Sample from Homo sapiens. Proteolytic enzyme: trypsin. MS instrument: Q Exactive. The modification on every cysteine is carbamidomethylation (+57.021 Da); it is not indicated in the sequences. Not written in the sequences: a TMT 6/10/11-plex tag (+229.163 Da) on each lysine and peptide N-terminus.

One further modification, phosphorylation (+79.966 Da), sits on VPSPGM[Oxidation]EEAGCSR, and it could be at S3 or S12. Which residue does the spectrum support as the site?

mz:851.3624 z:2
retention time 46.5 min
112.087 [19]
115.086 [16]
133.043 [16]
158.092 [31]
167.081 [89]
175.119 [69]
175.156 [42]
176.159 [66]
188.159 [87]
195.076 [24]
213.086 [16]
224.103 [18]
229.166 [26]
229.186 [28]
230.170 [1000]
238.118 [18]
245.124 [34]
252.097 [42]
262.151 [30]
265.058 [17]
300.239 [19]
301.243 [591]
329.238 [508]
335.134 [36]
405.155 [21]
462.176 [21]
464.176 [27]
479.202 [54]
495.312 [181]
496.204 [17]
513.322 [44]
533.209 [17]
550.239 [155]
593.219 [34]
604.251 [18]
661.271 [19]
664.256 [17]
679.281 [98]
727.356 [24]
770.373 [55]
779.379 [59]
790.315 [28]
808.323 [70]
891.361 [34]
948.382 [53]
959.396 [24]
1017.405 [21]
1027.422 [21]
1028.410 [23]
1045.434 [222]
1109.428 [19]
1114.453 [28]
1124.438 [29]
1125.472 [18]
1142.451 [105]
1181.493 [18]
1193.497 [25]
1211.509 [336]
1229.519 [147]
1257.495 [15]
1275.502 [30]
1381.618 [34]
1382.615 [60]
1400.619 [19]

y_5 at 550.239, y_6 at 679.281 and y_7 at 808.323 can be explained by S3 but not by S12. It is on S3, making the peptide VPS[Phospho]PGM[Oxidation]EEAGCSR.

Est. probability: 0.99
Interpreted peaks:
R-NH3 immonium: 112.087
C(cam) immonium: 133.043
y_1-NH3: 158.092
y_1: 175.119
tag ion: 230.170
y_2-NH3: 245.124
y_2: 262.151
a_1: 301.243
b_1: 329.238
y_3-NH3: 405.155
y_4-NH3: 462.176
y_4: 479.202
b_3-H3PO4: 495.312
y_5-NH3: 533.209
y_5: 550.239
y_6-H2O: 661.271
y_6: 679.281
y_7-H2O: 790.315
y_7: 808.323
y_8-CH4SO: 891.361
y_9-CH4SO: 948.382
y_10-CH4SO: 1045.434
y_10: 1109.428
y_12-H3PO4: 1275.502